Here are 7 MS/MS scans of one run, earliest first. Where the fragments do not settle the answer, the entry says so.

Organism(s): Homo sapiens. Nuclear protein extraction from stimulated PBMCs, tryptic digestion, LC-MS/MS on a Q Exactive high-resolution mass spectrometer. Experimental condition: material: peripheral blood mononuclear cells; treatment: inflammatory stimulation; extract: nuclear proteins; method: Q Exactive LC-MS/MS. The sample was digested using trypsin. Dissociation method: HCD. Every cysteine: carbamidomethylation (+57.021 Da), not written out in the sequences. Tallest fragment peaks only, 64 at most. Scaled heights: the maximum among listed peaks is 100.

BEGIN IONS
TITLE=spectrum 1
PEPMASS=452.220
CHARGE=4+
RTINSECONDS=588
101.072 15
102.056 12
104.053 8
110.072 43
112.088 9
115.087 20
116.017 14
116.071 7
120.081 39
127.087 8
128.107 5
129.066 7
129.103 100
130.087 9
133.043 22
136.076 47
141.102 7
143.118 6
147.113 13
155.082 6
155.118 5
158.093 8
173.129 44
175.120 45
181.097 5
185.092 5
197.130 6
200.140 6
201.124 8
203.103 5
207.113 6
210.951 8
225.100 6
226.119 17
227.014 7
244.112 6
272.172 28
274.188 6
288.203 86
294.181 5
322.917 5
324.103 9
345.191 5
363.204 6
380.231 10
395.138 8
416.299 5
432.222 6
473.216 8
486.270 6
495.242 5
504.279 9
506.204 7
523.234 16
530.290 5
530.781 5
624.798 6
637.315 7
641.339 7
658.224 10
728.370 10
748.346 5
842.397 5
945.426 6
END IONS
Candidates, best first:
#1 KAYCPQIGCSHTDIR - fairly high
Mods: only the fixed ones | Bonds covered: 10 of 14 | Precursor neutral mass: 1804.851 Da
Fragment ions:
- 288.203: y2
- 136.076: imm. Y
- 175.120: y1
- 110.072: imm. H
- 133.043: imm. C(cam)
- 523.234: b4
- 101.072: imm. Q
- 728.370: y6
- 504.279: y4
- 112.088: imm. R-NH3
- 473.216: y8²⁺
- 158.093: y1-NH3
- 395.138: AYC internal
- 506.204: b4-NH3
- 641.339: y5
- 200.140: b2
- 945.426: y8
- 486.270: y4-H2O
- 363.204: b3
- 748.346: b6
- 345.191: b3-H2O
- 495.242: a4

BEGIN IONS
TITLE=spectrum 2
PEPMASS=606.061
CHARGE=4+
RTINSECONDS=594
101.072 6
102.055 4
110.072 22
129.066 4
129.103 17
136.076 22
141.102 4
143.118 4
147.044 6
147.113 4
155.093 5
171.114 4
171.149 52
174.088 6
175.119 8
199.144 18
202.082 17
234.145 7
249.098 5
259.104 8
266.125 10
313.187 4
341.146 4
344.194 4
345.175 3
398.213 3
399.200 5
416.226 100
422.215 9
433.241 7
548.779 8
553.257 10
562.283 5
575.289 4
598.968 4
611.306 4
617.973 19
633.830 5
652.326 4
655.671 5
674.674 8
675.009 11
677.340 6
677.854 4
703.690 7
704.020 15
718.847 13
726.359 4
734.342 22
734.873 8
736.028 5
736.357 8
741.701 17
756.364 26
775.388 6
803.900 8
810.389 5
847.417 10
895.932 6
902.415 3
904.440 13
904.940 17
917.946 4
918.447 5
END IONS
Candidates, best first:
#1 VVNSGLGASPASRPTRDPQDPSGR - high
Mods: none | Bonds covered: 11 of 23 | Precursor neutral mass: 2420.215 Da
Fragment ions:
- 416.226: y4
- 171.149: a2
- 756.364: y7
- 617.973: y18³⁺
- 199.144: b2
- 202.082: NS internal
- 741.701: y22³⁺
- 704.020: y21³⁺+i
- 675.009: y20³⁺+i
- 674.674: y20³⁺
- 175.119: y1
- 259.104: NSG internal
- 734.873: y13²⁺
- 703.690: y21³⁺
- 174.088: NS-CO internal
- 101.072: imm. Q
- 655.671: y19³⁺
- 810.389: y15-NH3²⁺
- 918.447: y18-NH3²⁺+i
- 399.200: y4-NH3
- 726.359: y13-NH3²⁺
- 575.289: y16³⁺
- 143.118: GL-CO internal
- 341.146: DPQ internal
- 313.187: b3
- 129.066: GA internal
- 917.946: y18-NH3²⁺
- 598.968: y17³⁺
- 171.114: GL internal
- 398.213: y4-H2O
Probably co-isolated: HQGVMVGMGQKDCYVGDEAQSK/4 at m/z 606.78, with y1 147.113, y2 234.145, b2 266.125, b4 422.215, y4 433.241, b5 553.257, y5 562.283, b6 652.326

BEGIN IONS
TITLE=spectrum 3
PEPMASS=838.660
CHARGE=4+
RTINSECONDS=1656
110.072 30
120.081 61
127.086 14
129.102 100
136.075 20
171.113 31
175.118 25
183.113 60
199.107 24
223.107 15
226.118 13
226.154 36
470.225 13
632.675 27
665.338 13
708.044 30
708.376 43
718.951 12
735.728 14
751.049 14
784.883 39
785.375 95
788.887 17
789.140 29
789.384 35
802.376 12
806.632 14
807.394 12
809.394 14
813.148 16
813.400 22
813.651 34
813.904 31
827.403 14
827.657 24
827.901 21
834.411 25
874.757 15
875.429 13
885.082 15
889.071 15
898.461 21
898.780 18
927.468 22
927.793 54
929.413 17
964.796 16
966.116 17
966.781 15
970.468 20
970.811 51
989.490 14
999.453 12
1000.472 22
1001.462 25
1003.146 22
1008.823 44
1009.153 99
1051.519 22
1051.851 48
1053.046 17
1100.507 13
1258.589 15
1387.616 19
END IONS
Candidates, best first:
#1 TPKDESAN[Deamidated]QEEPEARVPAQSESVRRPWEK - very low
#2 TPKDESANQ[Deamidated]EEPEARVPAQSESVRRPWEK - very low
#3 TPKDESANQEEPEARVPAQ[Deamidated]SESVRRPWEK - very low
Precursor neutral mass: 3350.611 Da
Fragment ions (first sequence):
- 129.102: y1-H2O
- 1009.153: y26³⁺
- 927.793: y24³⁺
- 970.811: y25³⁺
- 1051.851: y27³⁺
- 708.376: y18³⁺+i
- 789.384: y27⁴⁺+i
- 813.651: y28⁴⁺+i
- 171.113: a2
- 813.904: y28⁴⁺+2i
- 708.044: y18³⁺
- 789.140: y27⁴⁺
- 632.675: y16³⁺
- 834.411: precursor-NH3⁴⁺
- 199.107: b2
- 813.400: y28⁴⁺
- 898.780: y23³⁺
- 1053.046: y18-NH3²⁺
- 223.107: y3-NH3²⁺
- 751.049: y19³⁺
- 470.225: PKDE internal

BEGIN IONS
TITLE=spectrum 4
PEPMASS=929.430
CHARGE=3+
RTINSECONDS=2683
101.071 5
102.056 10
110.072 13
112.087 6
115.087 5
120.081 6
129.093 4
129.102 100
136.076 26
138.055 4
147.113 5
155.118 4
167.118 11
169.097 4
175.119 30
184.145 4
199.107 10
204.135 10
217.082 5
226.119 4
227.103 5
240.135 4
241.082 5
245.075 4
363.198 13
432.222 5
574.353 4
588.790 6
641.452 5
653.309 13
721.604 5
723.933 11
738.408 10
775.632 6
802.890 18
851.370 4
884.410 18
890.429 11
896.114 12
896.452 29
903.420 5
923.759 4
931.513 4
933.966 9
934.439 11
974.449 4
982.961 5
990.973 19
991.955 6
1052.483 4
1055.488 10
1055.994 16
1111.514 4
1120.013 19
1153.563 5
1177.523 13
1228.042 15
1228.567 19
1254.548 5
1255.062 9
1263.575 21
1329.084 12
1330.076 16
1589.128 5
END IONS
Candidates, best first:
#1 KMATDEENVYGLEENAQSRQESTR via the M+1 peak - fairly high
Mods: none | Bonds covered: 14 of 23 | Precursor neutral mass: 2785.268 Da (M+1 peak)
Fragment ions:
- 175.119: y1
- 136.076: imm. Y
- 1263.575: y22²⁺
- 1120.013: y19²⁺
- 990.973: y17²⁺
- 884.410: y15²⁺
- 802.890: y14²⁺
- 1055.994: y18²⁺+i
- 1228.042: y21²⁺
- 363.198: y3
- 1177.523: y20²⁺
- 653.309: y11²⁺
- 1329.084: y23²⁺
- 102.056: imm. E
- 1055.488: y18²⁺
- 1255.062: y22-NH3²⁺
- 933.966: y16²⁺
- 588.790: y10²⁺
- 112.087: imm. R-NH3
- 1254.548: y22-H2O²⁺
- 101.071: imm. Q
- 432.222: b4
- 1111.514: y19-NH3²⁺
- 974.449: y8-NH3

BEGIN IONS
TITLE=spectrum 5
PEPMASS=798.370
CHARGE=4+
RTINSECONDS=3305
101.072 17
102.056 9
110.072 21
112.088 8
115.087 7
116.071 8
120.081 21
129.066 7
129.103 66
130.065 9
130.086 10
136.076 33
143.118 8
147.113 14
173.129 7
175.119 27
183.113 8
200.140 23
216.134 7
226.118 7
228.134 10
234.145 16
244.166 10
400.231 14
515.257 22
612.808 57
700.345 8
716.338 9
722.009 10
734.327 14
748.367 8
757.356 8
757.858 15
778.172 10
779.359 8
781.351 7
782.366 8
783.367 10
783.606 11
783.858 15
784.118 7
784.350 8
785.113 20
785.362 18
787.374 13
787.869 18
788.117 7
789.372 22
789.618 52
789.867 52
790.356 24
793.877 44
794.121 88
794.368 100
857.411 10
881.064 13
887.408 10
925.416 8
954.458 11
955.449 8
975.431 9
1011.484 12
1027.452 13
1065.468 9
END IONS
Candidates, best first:
#1 RKDDSYFDRYRDSFDGRGPPGPESQSR - fairly high
Mods: none | Bonds covered: 9 of 26 | Precursor neutral mass: 3189.451 Da
Fragment ions:
- 794.368: precursor-NH3⁴⁺+i
- 794.121: precursor-NH3⁴⁺
- 612.808: y12²⁺
- 793.877: precursor-H2O⁴⁺
- 136.076: imm. Y
- 175.119: y1
- 515.257: b4
- 120.081: imm. F
- 787.869: y15²⁺+i
- 101.072: imm. Q
- 400.231: b3
- 787.374: y15²⁺
- 1027.452: b8
- 1011.484: y10
- 954.458: y9
- 857.411: y8
- 722.009: y19³⁺
- 975.431: b15-NH3²⁺
- 102.056: imm. E
- 112.088: imm. R-NH3

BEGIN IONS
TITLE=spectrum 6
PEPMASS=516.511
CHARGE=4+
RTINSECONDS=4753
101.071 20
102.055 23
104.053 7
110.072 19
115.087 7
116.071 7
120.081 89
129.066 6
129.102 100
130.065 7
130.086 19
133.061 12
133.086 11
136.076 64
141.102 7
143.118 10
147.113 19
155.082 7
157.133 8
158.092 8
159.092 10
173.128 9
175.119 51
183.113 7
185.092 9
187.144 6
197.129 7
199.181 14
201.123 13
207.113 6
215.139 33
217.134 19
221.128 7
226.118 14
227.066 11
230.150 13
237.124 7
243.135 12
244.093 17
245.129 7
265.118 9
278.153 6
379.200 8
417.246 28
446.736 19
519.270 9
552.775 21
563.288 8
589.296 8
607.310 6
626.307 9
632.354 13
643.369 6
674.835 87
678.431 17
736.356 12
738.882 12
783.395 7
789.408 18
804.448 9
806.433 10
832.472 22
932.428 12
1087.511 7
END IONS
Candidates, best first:
#1 LEDQTKPFPDRFGDLER - high
Mods: none | Bonds covered: 11 of 16 | Precursor neutral mass: 2062.015 Da
Fragment ions:
- 120.081: imm. F
- 674.835: y11²⁺
- 175.119: y1
- 215.139: a2
- 417.246: y3
- 102.055: imm. E
- 552.775: y9²⁺
- 101.071: imm. Q
- 446.736: y7²⁺
- 789.408: y13²⁺
- 736.356: y6
- 738.882: y12²⁺
- 243.135: b2
- 626.307: y10²⁺
- 158.092: y1-NH3
- 589.296: y5
- 1087.511: y9-NH3

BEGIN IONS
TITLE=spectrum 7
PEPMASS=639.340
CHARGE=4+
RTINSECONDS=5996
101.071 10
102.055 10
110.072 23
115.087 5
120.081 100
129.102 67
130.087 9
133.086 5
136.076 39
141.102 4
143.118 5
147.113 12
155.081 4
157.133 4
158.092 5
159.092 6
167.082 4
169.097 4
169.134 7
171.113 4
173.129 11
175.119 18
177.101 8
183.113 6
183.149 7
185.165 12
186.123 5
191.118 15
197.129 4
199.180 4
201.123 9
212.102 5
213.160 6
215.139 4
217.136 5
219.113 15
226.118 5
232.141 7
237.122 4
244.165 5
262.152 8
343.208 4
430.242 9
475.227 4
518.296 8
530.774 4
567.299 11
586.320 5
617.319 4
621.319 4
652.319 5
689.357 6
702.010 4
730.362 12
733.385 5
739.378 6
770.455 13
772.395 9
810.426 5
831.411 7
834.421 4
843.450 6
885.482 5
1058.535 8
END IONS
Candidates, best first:
#1 FAANPNQNKNVALLSQLYHSPAR via the M+1 peak - fairly high
Mods: none | Bonds covered: 9 of 22 | Precursor neutral mass: 2553.331 Da (M+1 peak)
Fragment ions:
- 120.081: imm. F
- 136.076: imm. Y
- 110.072: imm. H
- 175.119: y1
- 191.118: a2
- 219.113: b2
- 730.362: y6
- 173.129: LS-CO internal
- 567.299: y5
- 101.071: imm. Q
- 201.123: LS internal
- 430.242: y4
- 262.152: a3
- 1058.535: y9
- 843.450: y7
- 183.113: LS-H2O internal
- 212.102: NP internal
- 143.118: VA-CO internal
- 158.092: y1-NH3
- 586.320: y10²⁺
- 141.102: PA-CO internal
- 169.097: PA internal
- 343.208: y3
- 171.113: VA internal